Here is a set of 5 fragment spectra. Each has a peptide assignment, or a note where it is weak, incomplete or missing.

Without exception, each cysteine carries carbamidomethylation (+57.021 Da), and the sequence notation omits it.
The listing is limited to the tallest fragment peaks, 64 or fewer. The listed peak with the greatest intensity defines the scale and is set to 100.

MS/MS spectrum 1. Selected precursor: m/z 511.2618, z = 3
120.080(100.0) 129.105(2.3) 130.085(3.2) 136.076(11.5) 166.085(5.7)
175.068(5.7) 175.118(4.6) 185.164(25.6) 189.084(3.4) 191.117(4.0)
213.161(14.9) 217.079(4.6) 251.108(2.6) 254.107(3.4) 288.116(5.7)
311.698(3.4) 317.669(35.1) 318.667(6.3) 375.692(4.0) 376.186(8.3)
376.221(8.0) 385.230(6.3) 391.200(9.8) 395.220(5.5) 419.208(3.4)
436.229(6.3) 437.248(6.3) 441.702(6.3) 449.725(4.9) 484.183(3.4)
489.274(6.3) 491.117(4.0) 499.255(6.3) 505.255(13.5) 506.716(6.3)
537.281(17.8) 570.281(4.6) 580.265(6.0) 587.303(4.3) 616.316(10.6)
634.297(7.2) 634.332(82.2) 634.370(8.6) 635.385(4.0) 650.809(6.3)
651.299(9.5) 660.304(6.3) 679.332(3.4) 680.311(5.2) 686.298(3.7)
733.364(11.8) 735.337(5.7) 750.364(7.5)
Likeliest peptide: VLYSSEAFPTNFR selected as M+1 [near certain, 99%]
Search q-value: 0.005; Residues whose order the peaks leave open: V1-L2, S4-E6, N11-F12
Fragment ions:
imm. F	120.080
imm. Y	136.076
y1+	175.118
a2+	185.164
b2+	213.161
int(SEA)	288.116
y5++	317.669
b3+	376.221
y6++	391.200
y3-NH3+	419.208
y3+	436.229
precursor-NH3+++	505.255
y4+	537.281
y5-H2O+	616.316
y5+	634.332
y11-H2O++	650.809
y11-NH3++	651.299
b6+	679.332
b7+	750.364

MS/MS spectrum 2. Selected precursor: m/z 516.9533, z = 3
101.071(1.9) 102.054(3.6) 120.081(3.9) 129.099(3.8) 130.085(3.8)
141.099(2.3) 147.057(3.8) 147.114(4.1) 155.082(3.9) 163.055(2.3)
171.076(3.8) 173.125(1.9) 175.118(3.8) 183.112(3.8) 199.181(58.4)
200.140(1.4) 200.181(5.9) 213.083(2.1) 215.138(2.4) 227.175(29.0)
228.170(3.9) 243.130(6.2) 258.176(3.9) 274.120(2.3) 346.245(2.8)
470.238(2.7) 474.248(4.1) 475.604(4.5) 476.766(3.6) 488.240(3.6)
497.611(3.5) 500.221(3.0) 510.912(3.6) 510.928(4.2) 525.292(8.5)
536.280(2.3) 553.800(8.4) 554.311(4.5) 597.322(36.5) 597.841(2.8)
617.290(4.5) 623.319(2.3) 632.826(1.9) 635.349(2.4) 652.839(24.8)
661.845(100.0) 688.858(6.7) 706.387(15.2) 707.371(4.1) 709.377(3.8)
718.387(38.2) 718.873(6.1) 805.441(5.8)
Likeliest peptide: LIESLITMTSRD[Methyl]R [long shot, 20%]; else LIESLITMTSR[Methyl]DR [long shot, 15%]
Fragment ions (best match):
y1+	175.118
a2+	199.181
int(IT)	215.138
b2+	227.175
y9++	553.800
y10++	597.322
y11-H2O++	652.839
y11++	661.845
y12-H2O++	709.377
y12++	718.387

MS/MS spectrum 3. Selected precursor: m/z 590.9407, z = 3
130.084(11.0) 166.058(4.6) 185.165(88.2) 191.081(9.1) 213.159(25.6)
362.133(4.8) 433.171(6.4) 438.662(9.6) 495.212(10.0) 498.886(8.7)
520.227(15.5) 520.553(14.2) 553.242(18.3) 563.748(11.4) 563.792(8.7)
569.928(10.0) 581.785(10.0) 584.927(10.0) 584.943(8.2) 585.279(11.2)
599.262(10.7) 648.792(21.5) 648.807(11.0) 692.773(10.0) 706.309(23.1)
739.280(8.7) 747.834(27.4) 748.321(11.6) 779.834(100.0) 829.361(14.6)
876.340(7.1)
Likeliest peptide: LVM[Oxidation]DVAHIHE[Methyl]ECCK [toss-up, 45%]; else LVM[Oxidation]DVAHIHEE[Methyl]CCK [toss-up, 45%]
Fragment ions (best match):
y1-NH3+	130.084
a2+	185.165
b2+	213.159
y7++	495.212
y13+++	553.242
y8++	563.748
precursor-H2O+++	584.927
y9++	599.262
y10++	648.792
y11++	706.309
y5+	739.280
y12++	779.834
y13++	829.361
y6+	876.340

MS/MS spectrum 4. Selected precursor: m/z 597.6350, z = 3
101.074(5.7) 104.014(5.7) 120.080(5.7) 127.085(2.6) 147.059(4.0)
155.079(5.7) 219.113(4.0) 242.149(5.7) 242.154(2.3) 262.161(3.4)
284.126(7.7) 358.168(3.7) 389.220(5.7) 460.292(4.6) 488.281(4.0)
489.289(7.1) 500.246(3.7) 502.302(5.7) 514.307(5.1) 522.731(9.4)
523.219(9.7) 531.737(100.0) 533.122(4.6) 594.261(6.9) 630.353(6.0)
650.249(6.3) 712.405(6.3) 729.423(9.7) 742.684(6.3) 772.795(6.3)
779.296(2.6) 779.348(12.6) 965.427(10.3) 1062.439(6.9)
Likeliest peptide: LQAFLGVPGEGQGCTSR[Methyl] [long shot, 35%]
Fragment ions:
imm. F	120.080
int(PG-CO)	127.085
int(PG)	155.079
int(AF)	219.113
b2+	242.149
y10-H2O++	522.731
y10-NH3++	523.219
y10++	531.737
y5+	594.261
b6+	630.353
b7-NH3+	712.405
b7+	729.423
y7+	779.348
y9+	965.427
y10+	1062.439

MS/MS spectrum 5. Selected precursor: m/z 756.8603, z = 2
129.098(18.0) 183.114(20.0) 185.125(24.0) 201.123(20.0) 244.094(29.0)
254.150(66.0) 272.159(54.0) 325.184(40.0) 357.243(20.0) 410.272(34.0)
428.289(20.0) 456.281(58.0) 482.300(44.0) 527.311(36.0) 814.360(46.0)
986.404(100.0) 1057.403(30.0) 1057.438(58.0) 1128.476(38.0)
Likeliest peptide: LSALAAGDGSGYTCR[Methyl] [long shot, 30%]
Fragment ions:
b2-H2O+	183.114
b2+	201.123
int(AGD)	244.094
b3-H2O+	254.150
b3+	272.159
a5+	428.289
b5+	456.281
b6+	527.311
y7+	814.360
y9+	986.404
y10+	1057.438
y11+	1128.476

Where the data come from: The digest was prepared with trypsin. Fragmentation | HCD.